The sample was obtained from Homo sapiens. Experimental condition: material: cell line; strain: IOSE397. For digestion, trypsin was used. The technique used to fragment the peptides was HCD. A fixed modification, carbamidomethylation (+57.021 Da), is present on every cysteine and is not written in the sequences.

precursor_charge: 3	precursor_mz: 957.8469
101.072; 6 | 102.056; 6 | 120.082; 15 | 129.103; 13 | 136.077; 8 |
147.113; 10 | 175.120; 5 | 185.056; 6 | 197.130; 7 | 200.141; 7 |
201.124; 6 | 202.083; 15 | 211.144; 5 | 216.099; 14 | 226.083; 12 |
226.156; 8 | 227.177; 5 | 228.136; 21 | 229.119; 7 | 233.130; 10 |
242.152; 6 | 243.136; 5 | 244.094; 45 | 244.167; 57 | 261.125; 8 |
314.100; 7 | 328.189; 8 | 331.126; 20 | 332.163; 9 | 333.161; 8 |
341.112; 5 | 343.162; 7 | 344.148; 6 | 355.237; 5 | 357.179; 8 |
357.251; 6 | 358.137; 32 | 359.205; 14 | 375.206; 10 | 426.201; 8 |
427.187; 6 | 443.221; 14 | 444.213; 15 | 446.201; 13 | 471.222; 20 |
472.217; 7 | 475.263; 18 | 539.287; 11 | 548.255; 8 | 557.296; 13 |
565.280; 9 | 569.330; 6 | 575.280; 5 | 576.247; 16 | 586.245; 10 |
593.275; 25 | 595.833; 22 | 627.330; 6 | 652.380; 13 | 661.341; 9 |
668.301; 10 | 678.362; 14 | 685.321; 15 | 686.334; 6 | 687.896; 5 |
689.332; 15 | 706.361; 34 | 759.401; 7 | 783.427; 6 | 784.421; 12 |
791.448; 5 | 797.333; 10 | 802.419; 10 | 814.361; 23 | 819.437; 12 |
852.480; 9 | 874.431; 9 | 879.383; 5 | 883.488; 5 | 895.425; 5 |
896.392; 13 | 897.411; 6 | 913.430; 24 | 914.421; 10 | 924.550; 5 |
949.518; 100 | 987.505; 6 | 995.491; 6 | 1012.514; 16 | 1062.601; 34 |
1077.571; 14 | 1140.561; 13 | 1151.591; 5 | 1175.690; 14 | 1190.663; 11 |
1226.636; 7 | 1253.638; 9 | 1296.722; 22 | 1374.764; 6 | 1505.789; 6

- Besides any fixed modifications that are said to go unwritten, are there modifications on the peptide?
  No reportable modification.

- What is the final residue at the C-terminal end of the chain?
  Residue: lysine (K).

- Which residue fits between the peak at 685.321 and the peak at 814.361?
  That is a gap of 129.040, so it matches glutamate (E) (residue mass 129.043).

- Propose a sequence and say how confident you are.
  {"NENIDVEVVQLISNEILPYANFIPK": "99%"}

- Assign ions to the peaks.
  147.11 [y1] | 244.17 [y2] | 357.25 [y3] | 949.52 [y8] | 475.26 [y8²⁺] | 1062.60 [y9] | 1175.69 [y10] | 244.09 [b2] | 358.14 [b3] | 471.22 [b4] | 586.25 [b5] | 685.32 [b6] | 814.36 [b7] | 913.43 [b8] | 1140.56 [b10] | 1253.64 [b11] | 129.10 [y1-H2O] | 226.16 [y2-H2O] | 226.08 [b2-H2O] | 341.11 [b3-NH3] | 797.33 [b7-NH3] | 895.43 [b8-H2O] | 216.10 [a2] | 200.14 [int. NI-CO] | 201.12 [int. IS] | 202.08 [int. SN] | 211.14 [int. LP] | 227.18 [int. LI] | 228.14 [int. NI] | 229.12 [int. ID] | 233.13 [int. PY-CO] | 242.15 [int. QL] | 243.14 [int. EI] | 261.13 [int. PY] | 328.19 [int. IDV] | 331.13 [int. SNE] | 332.16 [int. PYA] | 343.16 [int. NID] | 344.15 [int. DVE] | 355.24 [int. QLI] | 357.18 [int. ENI] | 375.21 [int. NFI] | 444.21 [int. ISNE] | 593.28 [int. PYANF] | 706.36 [int. PYANFI] | 101.07 [Imm-Q] | 102.06 [Imm-E] | 120.08 [Imm-F] | 136.08 [Imm-Y]

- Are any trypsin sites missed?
  Zero.

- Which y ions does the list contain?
  y1, y2, y3, y8, y9 and y10.

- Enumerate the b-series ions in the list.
  b2, b3, b4, b5, b6, b7, b8, b10 and b11.

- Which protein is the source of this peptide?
  Protein MON2 homolog (MON2, Q7Z3U7), residues 1519 to 1543.